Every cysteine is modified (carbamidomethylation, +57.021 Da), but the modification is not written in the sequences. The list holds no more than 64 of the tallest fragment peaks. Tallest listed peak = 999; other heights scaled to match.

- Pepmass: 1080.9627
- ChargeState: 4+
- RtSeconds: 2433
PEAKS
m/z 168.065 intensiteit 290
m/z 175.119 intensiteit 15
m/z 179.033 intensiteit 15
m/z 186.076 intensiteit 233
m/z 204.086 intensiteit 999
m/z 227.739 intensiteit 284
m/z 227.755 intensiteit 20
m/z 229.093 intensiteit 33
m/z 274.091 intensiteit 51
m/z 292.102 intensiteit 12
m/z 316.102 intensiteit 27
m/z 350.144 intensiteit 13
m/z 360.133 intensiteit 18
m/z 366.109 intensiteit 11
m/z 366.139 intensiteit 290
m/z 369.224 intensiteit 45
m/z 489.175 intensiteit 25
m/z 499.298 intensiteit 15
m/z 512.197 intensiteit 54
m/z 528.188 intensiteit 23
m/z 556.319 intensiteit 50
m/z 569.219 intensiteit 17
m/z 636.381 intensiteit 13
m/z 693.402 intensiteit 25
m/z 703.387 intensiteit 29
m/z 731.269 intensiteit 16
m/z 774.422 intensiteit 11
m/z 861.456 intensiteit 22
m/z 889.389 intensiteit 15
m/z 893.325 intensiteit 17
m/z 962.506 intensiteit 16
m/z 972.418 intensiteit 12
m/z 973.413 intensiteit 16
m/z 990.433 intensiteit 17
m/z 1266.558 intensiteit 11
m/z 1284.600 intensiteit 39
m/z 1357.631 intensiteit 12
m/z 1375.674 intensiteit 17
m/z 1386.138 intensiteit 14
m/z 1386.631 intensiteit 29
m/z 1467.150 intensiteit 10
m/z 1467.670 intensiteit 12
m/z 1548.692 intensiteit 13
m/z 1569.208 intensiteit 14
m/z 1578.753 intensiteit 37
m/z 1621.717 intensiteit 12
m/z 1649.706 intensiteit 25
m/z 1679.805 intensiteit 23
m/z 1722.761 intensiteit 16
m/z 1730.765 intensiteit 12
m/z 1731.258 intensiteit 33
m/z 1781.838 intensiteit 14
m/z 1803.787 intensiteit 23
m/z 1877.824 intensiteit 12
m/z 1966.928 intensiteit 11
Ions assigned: 175.119 -> y1 +R, 499.298 -> y4 +PNL, 556.319 -> y5 +G, 703.387 -> y6 +F, 774.422 -> y7 +A, 861.456 -> y8 +S, 962.506 -> y9 +T, 1375.674 -> y13, 229.093 -> b2 +NN, 360.133 -> b3 +M, 489.175 -> b4 +E, 889.389 -> b7 +ITW, 990.433 -> b8 +T, 972.418 -> b8-H2O, 973.413 -> b8-NH3, 168.065 -> ox HexNAc-2H2O, 186.076 -> ox HexNAc-H2O, 204.086 -> ox HexNAc, 366.139 -> ox HexHexNAc, 512.197 -> ox HexHexNAcFuc, 528.188 -> ox Hex2HexNAc, 1284.600 -> Y1++, 1357.631 -> Y1+Fuc++, 1386.138 -> Y2++, 1467.150 -> Y3++, 1386.631 -> Y2++ iso1
Top candidate: NNMEITWTPMNATSAFGPNLR plus an N-glycan near 1956 Da; its composition is open (90%)
Neutral mass: 4319.822 Da

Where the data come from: Peptides were generated by digestion with trypsin. MS/MS fragmentation: HCD.